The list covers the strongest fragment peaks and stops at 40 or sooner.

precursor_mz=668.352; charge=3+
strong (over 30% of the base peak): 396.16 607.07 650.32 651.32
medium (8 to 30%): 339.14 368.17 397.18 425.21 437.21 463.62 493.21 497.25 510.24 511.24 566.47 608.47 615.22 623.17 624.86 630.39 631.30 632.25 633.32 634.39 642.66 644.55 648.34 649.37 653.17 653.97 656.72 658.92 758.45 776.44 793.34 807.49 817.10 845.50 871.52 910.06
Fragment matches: y6 = 758.45, y7 +L = 871.52, y9 2+ +ME = 566.47, y13 2+ = 817.10, y14 2+ +K[Carboxymethyl] = 910.06, y14 3+ = 607.07, b5 = 615.22, y5 or y10 2+ = 630.39
Peptide call: ALK[Carboxymethyl]DEEKMELQEIQLK
Confidence in the match: long shot, 30%
Also possible: ALKDEEK[Carboxymethyl]MELQEIQLK (long shot, 5%)
The fragments leave the site open.

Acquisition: The sample analysed here came from Mus musculus. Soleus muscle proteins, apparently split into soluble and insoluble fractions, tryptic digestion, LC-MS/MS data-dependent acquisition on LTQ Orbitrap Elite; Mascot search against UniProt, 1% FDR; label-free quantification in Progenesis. Proteins were digested with trypsin. Instrument: LTQ Orbitrap Elite (fragmentation by CID). MS2 resolution: low (0.5 m/z tolerance).